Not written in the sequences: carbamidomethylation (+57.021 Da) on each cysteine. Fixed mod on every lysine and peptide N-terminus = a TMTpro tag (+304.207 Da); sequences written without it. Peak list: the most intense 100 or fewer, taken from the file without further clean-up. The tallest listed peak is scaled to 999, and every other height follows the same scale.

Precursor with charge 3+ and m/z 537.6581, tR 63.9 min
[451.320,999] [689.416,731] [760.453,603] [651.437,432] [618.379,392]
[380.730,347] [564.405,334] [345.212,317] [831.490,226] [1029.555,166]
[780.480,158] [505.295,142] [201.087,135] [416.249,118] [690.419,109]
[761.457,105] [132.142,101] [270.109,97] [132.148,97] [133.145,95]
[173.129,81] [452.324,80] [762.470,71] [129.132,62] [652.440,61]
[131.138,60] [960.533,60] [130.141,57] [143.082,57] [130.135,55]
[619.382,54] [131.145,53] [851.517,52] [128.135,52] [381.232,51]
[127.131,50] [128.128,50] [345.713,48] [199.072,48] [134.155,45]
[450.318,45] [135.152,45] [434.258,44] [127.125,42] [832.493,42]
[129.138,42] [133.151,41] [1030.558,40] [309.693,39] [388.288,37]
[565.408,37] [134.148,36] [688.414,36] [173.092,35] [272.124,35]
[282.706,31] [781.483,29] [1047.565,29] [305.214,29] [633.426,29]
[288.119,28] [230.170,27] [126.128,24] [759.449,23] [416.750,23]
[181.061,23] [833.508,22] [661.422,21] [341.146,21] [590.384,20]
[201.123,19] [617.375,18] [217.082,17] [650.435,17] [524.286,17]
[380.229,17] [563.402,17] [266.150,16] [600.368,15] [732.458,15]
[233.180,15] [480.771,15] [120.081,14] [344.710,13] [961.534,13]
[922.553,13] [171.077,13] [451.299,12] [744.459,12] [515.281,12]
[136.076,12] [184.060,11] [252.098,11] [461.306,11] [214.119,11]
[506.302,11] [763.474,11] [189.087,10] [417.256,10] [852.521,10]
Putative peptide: EALAAAESLK 99%
Mods: only the fixed ones
Molecular formula: C59[13C]14H125N13[15N]4O22
Bond coverage: 9 of 9
Order not fixed by the main ion series: none
Peak labels: 451.32 y1+, 689.42 b4+, 760.45 b5+, 651.44 y3+, 618.38 b3+, 564.41 y2+, 831.49 b6+, 1029.56 b8-H2O+, 780.48 y4+, 505.30 b2+, 201.09 internal AE, 690.42 b4+ isotope, 761.46 b5+ isotope, 132.14 tag reporter, 270.11 internal AES-H2O, 132.15 tag reporter, 133.15 tag reporter, 173.13 internal SL-CO, 452.32 y1+ isotope, 762.47 y4-H2O+, 129.13 tag reporter, 652.44 y3+ isotope, 131.14 tag reporter, 960.53 b7+, 130.14 tag reporter, 143.08 internal AA, 130.14 tag reporter, 619.38 b3+ isotope, 131.15 tag reporter, 851.52 y5+, 128.14 tag reporter, 127.13 tag reporter, 128.13 tag reporter, 199.07 internal ES-H2O, 134.16 tag reporter, 135.15 tag reporter, 434.26 b1+, 127.13 tag reporter, 832.49 b6+ isotope, 129.14 tag reporter, 133.15 tag reporter, 1030.56 b8-H2O+ isotope, 565.41 y2+ isotope, 134.15 tag reporter, 173.09 internal AE-CO, 272.12 internal AAE, 282.71 y2++, 781.48 y4+ isotope, 1047.57 b8+, 305.21 intact tag, 633.43 y3-H2O+, 288.12 internal AES, 126.13 tag reporter, 833.51 y5-H2O+, 661.42 a4+, 590.38 a3+, 201.12 internal SL, 217.08 internal ES, 600.37 b3-H2O+, 732.46 a5+, 961.53 b7+ isotope, 922.55 y6+, 214.12 internal AAA, 506.30 b2+ isotope, 763.47 y4-H2O+ isotope, 189.09 internal ES-CO, 852.52 y5+ isotope

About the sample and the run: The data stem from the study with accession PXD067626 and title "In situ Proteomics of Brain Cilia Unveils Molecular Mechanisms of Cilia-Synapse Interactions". Sample: Mus musculus. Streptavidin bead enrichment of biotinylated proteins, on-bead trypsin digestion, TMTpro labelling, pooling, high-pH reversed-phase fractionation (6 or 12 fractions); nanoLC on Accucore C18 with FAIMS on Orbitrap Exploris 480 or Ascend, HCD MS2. Recorded for this sample: extract: streptavidin-enriched biotinylated proteins; fraction: fraction 5. Proteolysis was carried out with trypsin. Fragmentation was carried out by HCD.